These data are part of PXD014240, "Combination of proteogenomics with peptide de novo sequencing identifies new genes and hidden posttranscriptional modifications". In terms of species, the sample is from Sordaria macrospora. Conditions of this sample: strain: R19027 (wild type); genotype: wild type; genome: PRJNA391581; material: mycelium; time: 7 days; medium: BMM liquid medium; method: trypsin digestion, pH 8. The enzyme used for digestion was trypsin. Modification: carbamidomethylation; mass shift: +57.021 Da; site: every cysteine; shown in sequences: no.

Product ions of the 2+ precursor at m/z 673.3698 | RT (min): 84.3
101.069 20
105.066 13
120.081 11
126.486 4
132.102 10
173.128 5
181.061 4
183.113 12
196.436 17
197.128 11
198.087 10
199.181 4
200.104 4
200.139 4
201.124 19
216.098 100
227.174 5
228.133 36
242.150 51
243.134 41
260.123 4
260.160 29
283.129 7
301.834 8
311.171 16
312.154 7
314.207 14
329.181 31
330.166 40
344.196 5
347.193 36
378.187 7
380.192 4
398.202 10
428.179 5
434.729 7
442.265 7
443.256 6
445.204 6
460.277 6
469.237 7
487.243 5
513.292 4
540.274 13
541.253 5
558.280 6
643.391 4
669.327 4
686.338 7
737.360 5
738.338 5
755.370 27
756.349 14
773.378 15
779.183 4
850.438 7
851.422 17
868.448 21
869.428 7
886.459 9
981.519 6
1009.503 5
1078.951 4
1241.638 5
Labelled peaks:
mz,ion
132.102,y1
260.160,y2
347.193,y3
460.277,y4
228.133,b2
329.181,b3
487.243,b5
558.280,b6
686.338,b7
773.378,b8
886.459,b9
242.150,y2-18
243.134,y2-17
330.166,y3-17
442.265,y4-18
443.256,y4-17
311.171,b3-18
312.154,b3-17
398.202,b4-18
469.237,b5-18
540.274,b6-18
541.253,b6-17
669.327,b7-17
755.370,b8-18
756.349,b8-17
868.448,b9-18
869.428,b9-17
981.519,b10-18
200.139,a2
173.128,internal SL-28
183.113,internal SL-18
198.087,internal NT-18
199.181,internal LL-28
200.104,internal AQ
201.124,internal SL
216.098,internal NT
227.174,internal LL
260.123,internal TSA
314.207,internal SLL
Call: LNTSAAQSLLSQL
Confidence: almost certain
Modified residues: none | Molecular formula: C57H100N16O21 | Precursor mass error: +0.1 ppm | Cleavages seen: 10 of 12 | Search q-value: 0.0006 | Source protein: 26S proteasome regulatory subunit RPN2 (SMACR_08623, A0A8S8ZDR2) | Order not shown by the fragments: L1-N2, S4-A5